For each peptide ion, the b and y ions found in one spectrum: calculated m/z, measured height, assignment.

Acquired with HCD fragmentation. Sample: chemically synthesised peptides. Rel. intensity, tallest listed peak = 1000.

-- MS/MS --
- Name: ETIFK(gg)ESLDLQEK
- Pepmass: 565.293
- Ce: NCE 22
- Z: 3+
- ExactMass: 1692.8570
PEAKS
147.113; 40 y1+
231.098; 100 b2+
259.153; 10 y4++
276.155; 60 y2+
316.666; 50 y5++
344.182; 30 b3+
373.208; 120 y6++
404.214; 100 y3+
416.724; 110 y7++
431.719; 10 b6++
475.235; 20 b7++
481.245; 70 y8++
491.250; 30 b4+
517.298; 230 y4+
531.777; 10 b8++
589.290; 10 b9++
602.314; 650 y9++
632.325; 1000 y5+
675.849; 870 y10++
732.391; 440 y11++
733.388; 70 b5+
745.409; 430 y6+
774.383; 10 b12++
782.914; 50 y12++
832.441; 370 y7+
862.430; 20 b6+
949.463; 10 b7+
961.484; 130 y8+

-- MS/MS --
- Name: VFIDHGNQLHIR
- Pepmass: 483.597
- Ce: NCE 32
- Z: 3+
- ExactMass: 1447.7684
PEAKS
175.119; 310 y1+
213.135; 60 y3++
247.144; 240 b2+
288.203; 190 y2+
419.238; 100 y7++
425.262; 390 y3+
487.768; 1000 y8++
538.346; 160 y4+
545.281; 560 y9++
601.823; 590 y10++
666.405; 100 y5+
675.357; 580 y11++
780.448; 120 y6+
837.469; 650 y7+
911.437; 70 b8+
974.528; 70 y8+
1089.555; 110 y9+

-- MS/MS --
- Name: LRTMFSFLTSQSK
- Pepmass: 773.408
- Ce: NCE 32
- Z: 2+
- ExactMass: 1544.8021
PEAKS
147.113; 917 y1+
234.145; 1000 y2+
270.192; 375 b2+
362.203; 250 y3+
442.228; 125 b7++
449.235; 542 y4+
498.770; 167 b8++
549.294; 208 b9++
550.283; 583 y5+
649.349; 167 b5+
663.367; 208 y6+
736.381; 250 b6+
883.449; 833 b7+
897.468; 208 y8+
996.534; 750 b8+
1097.581; 417 b9+
1184.613; 417 b10+
1276.624; 167 y11+
1312.672; 375 b11+
1399.704; 167 b12+